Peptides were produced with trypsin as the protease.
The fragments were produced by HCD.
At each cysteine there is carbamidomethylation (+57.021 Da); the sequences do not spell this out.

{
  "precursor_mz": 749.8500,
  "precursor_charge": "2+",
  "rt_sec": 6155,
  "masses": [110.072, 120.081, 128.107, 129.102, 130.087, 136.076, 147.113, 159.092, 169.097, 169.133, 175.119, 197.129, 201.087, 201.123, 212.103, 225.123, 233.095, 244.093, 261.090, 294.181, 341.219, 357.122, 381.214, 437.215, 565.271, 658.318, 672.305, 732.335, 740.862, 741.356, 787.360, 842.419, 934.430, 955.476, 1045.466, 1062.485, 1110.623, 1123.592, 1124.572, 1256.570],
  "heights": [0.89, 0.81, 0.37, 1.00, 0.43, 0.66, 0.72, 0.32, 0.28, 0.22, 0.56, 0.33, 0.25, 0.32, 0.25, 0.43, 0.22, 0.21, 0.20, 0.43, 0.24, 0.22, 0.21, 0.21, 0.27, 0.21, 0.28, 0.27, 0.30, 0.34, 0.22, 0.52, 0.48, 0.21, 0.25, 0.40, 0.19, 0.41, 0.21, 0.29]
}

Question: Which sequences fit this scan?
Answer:
* [Acetyl]-LSGHQFENYSFK (almost certain)

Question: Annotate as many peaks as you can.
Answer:
  147.113 y1
  294.181 y2
  381.214 y3
  658.318 y5
  787.360 y6
  934.430 y7
  1062.485 y8
  1256.570 y10
  672.305 y11^2+
  437.215 b4
  565.271 b5
  129.102 y1-H2O
  130.087 y1-NH3
  1045.466 y8-NH3
  225.123 b2-H2O
  128.107 a1
  244.093 int EN
  110.072 immonium H
  120.081 immonium F
  136.076 immonium Y

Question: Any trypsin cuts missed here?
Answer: None present.

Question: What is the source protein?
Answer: Insulin-like growth factor 2 mRNA-binding protein 2 (IGF2BP2, Q9Y6M1), residues 140 to 151.

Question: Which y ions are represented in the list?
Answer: y1, y2, y3, y5, y6, y7, y8, y10 and y11.